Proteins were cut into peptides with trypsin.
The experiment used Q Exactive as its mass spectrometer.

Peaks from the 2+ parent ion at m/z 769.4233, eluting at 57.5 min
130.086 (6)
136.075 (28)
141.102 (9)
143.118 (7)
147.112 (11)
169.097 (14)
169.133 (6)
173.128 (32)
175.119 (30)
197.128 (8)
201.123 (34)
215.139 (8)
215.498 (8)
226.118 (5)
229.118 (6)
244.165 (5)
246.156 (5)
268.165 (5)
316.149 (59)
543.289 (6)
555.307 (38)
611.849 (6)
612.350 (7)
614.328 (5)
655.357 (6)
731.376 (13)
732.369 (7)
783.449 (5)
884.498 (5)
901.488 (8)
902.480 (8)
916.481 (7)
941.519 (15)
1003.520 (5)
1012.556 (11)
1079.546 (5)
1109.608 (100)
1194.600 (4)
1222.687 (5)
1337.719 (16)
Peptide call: TVDLPAGTKYVAFR
Certainty: almost certain
Formula: C71H112N18O20 | Monoisotopic mass: 1536.8300 Da | Bonds covered: 9 of 13 | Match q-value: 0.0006 | Residues the ladder does not order: T1-V2, Y10-F13
Explained peaks:
136.08	immonium Y
141.10	internal-PA-CO
169.10	internal-PA
173.13	a2
175.12	y1
201.12	b2
226.12	internal-PAG
229.12	internal-DL
316.15	b3
555.31	y10²⁺
611.85	y11²⁺
612.35	y11²⁺ 13C
655.36	y5
783.45	y6
884.50	y7
941.52	y8
1012.56	y9
1109.61	y10
1222.69	y11
1337.72	y12